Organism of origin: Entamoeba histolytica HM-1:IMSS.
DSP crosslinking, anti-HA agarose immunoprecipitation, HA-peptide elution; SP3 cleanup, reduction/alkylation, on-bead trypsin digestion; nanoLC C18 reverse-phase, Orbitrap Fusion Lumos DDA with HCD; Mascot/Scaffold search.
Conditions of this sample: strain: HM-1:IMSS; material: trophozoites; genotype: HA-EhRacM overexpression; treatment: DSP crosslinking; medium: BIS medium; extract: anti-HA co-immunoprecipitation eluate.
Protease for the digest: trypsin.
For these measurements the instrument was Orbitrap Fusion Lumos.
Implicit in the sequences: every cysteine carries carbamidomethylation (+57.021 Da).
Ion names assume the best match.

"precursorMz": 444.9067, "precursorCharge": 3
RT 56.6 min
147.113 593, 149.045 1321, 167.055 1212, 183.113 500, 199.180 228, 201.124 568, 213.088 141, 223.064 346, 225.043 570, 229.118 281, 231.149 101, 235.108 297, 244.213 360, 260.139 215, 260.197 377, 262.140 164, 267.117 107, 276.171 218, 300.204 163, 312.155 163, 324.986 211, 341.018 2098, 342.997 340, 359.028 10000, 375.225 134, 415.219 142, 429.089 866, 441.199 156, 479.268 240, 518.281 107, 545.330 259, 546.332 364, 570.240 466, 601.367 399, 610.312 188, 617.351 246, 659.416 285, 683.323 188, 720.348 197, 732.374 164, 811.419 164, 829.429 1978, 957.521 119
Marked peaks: 147.113 (y1 +K), 260.197 (y2 +I), 518.281 (y4 +EE), 617.351 (y5 +V), 732.374 (y6 +D), 829.429 (y7 +P), 415.219 (y7²⁺), 957.521 (y8 +K), 479.268 (y8²⁺), 610.312 (y10²⁺ +DF), 229.118 (b2 +LD), 811.419 (y7-H2O), 201.124 (a2)
Best match: LDFKPDVEEIK - 0.99
Mods: none; Precursor error: +0.7 ppm; Matched intensity: 19%; Backbone bonds with an ion: 9 of 10